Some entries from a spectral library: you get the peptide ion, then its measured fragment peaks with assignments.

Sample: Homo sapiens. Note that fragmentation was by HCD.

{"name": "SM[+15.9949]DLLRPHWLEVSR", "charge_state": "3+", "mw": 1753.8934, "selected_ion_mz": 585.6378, "moz": [110.071, 129.102, 136.039, 143.081, 154.049, 159.091, 171.076, 175.118, 200.037, 218.047, 235.074, 286.102, 350.100, 361.218, 386.701, 437.747, 469.747, 483.743, 490.260, 512.270, 535.294, 556.625, 558.303, 558.634, 562.784, 564.304, 576.783, 590.321, 603.345, 646.863, 703.404, 732.375, 752.406, 760.917, 789.423, 802.437, 878.460, 902.480, 966.480, 1023.535], "y": [5.0, 6.6, 7.0, 11.7, 19.7, 17.4, 15.7, 7.0, 6.4, 4.0, 11.1, 8.5, 14.8, 11.0, 4.0, 3.9, 5.2, 5.4, 23.5, 7.1, 5.8, 5.1, 3.8, 7.0, 4.1, 40.7, 5.3, 13.1, 32.8, 35.9, 34.6, 5.8, 7.2, 100.0, 20.2, 4.7, 5.5, 8.6, 11.2, 10.9], "label": ["H immonium", "", "", "", "", "W immonium", "b2-64", "y1", "", "", "b2", "b3-64", "b3", "y3", "y6-17(2+)", "", "", "b8(2+)", "y4", "y8(2+)", "", "y13(3+)", "", "", "", "parent-64(3+)", "b9(2+)", "y9(2+)", "y5", "y10(2+)", "y11(2+)", "b6", "y12-17(2+)", "y12(2+)", "y6", "", "", "b8-64", "b8", "y8"]}
ID confidence: confident

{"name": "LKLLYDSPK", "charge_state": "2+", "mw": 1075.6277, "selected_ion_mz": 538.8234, "moz": [120.082, 129.103, 130.087, 133.087, 136.076, 147.114, 159.114, 167.057, 175.120, 177.114, 185.166, 197.166, 201.088, 226.156, 242.188, 244.167, 254.151, 270.182, 282.145, 299.063, 301.061, 331.199, 337.262, 355.272, 383.195, 383.267, 417.039, 446.227, 473.770, 482.282, 563.273, 571.304, 609.291, 676.357, 722.376, 777.403, 817.444, 835.461, 963.558, 964.546], "y": [6.7, 94.8, 3.5, 7.2, 8.1, 6.8, 3.9, 3.6, 5.5, 3.6, 4.6, 5.9, 3.2, 3.4, 17.1, 13.7, 3.3, 10.2, 3.3, 10.8, 10.2, 16.4, 3.4, 9.8, 3.9, 5.2, 5.2, 5.3, 3.9, 24.0, 5.9, 3.1, 17.4, 6.5, 32.9, 19.3, 5.2, 100.0, 11.1, 4.3], "label": ["", "y1-18", "y1-17", "", "Y immonium", "y1", "", "", "", "", "", "", "", "y2-18", "b2", "y2", "", "", "", "", "", "y3", "b3-18", "b3", "", "", "", "y4", "y8-17(2+)", "y8(2+)", "", "", "y5", "", "y6", "", "y7-18", "y7", "y8", ""]}
ID confidence: confident

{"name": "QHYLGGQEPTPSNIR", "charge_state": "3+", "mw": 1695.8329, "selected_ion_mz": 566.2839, "moz": [110.072, 116.071, 129.102, 136.076, 171.112, 175.119, 181.096, 199.107, 233.092, 241.081, 248.115, 249.098, 255.019, 279.097, 284.009, 293.667, 301.128, 306.991, 411.177, 412.163, 429.189, 464.958, 489.277, 497.254, 524.261, 525.241, 569.309, 582.263, 586.331, 593.296, 656.315, 687.378, 697.357, 766.418, 784.431, 830.460, 853.377, 1017.484, 1378.688, 1752.190], "y": [6.2, 8.5, 16.9, 27.2, 21.6, 15.5, 4.9, 16.3, 6.5, 9.9, 5.0, 28.2, 6.4, 6.4, 4.6, 27.9, 6.6, 4.7, 5.0, 24.3, 8.8, 8.5, 17.4, 5.2, 6.8, 4.8, 6.6, 5.5, 100.0, 5.5, 17.6, 8.8, 23.9, 26.9, 48.7, 5.4, 7.8, 17.5, 5.2, 6.1], "label": ["H immonium", "", "", "Y immonium", "int LG", "y1", "int PT-18", "int PT", "", "", "b2-18", "b2-17", "", "", "", "y5(2+)", "int HY", "", "b3-18", "b3-17", "b3", "", "y4", "", "b4-18", "b4-17", "y5-17", "b5-17", "y5", "", "b6", "y6", "", "y7-18", "y7", "", "", "", "", ""]}
ID confidence: confident

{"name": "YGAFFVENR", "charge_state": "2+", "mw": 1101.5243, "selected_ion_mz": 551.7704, "moz": [119.050, 120.081, 136.076, 148.076, 173.129, 175.119, 191.118, 193.098, 219.113, 221.093, 247.108, 267.150, 272.135, 276.135, 289.163, 289.192, 292.130, 294.182, 295.146, 321.160, 323.140, 368.162, 394.178, 400.196, 411.203, 418.205, 423.205, 439.202, 499.303, 517.274, 517.352, 541.247, 542.761, 558.273, 586.266, 648.319, 664.343, 811.411, 882.448, 939.469], "y": [1.9, 19.8, 52.7, 9.0, 2.2, 5.1, 10.5, 12.8, 5.9, 96.7, 8.5, 5.6, 5.1, 5.8, 26.2, 1.7, 66.7, 2.1, 3.4, 2.1, 1.9, 3.6, 9.5, 1.5, 21.7, 28.6, 1.7, 9.2, 7.1, 59.5, 1.9, 5.8, 1.7, 5.9, 4.3, 1.4, 100.0, 58.0, 24.0, 23.1], "label": ["", "F immonium", "Y immonium", "", "", "y1", "int AF-28", "a2", "int AF", "b2", "", "int FF-28", "y2-17", "int GAF", "y2", "", "b3", "", "int FF", "", "", "", "", "y3-18", "a4", "y3", "int GAFF", "b4", "", "y4", "", "", "parent-18(2+)", "a5", "b5", "", "y5", "y6", "y7", "y8"]}
ID confidence: confident

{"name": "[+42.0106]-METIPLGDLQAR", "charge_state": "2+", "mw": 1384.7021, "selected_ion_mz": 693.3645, "moz": [146.065, 174.060, 175.120, 183.151, 185.093, 195.078, 203.104, 213.089, 231.099, 303.103, 358.144, 360.124, 376.156, 383.196, 386.141, 404.152, 435.250, 471.230, 487.303, 499.227, 602.328, 659.351, 772.436, 851.480, 852.470, 869.491, 982.575, 1083.620], "y": [2.1, 5.9, 1.7, 1.1, 1.3, 3.6, 1.6, 11.7, 1.4, 11.1, 1.2, 2.4, 2.2, 1.2, 43.4, 13.5, 6.1, 2.3, 6.8, 10.0, 1.0, 4.8, 2.2, 1.6, 3.1, 100.0, 2.1, 1.2], "label": ["a1", "b1", "y1", "", "", "", "int ET-28", "int ET-18", "int ET", "b2", "", "", "a3", "int PLGD", "b3-18", "b3", "y8(2+)", "", "y4", "b4-18", "y5", "y6", "y7", "y8-18", "y8-17", "y8", "y9", "y10"]}
ID confidence: confident